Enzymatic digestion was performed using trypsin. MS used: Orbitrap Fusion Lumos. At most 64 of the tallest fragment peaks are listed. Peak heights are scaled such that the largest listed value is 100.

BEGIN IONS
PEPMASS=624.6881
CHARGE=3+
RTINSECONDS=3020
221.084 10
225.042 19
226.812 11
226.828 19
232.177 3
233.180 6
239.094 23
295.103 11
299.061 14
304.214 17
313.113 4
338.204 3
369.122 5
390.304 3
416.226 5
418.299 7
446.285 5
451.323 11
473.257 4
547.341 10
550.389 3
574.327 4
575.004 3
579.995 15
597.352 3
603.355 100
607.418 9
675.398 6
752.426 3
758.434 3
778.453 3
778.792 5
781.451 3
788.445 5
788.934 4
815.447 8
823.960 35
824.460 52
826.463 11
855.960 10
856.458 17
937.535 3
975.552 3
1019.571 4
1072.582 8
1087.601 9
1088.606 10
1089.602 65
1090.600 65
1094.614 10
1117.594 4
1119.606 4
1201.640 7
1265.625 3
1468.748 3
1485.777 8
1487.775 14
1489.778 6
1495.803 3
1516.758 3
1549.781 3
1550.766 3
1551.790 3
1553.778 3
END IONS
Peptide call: (+304.21)-IEQM(+15.99)LSQDK(+304.21)R, 0.90
Modifications: a TMTpro tag on the N-terminus, oxidation on M4 and a TMTpro tag on K9; Molecular formula: C67[13C]14H140N18[15N]4O25S; Error: -0.4 ppm; Intensity explained: 23%; Backbone bonds with an ion: 5 of 9; Residues the ladder does not order: M4-L5, S6-D8, K9-R10
Fragment matches: 603.36: p-CH4SO³⁺ | 304.21: y2²⁺ | 547.34: b2 | 607.42: y2 | 418.30: b1 | 1201.64: b8-CH4SO | 675.40: b3 | 758.43: b4-CH4SO | 390.30: a1 | 937.54: y5 | 1265.63: b8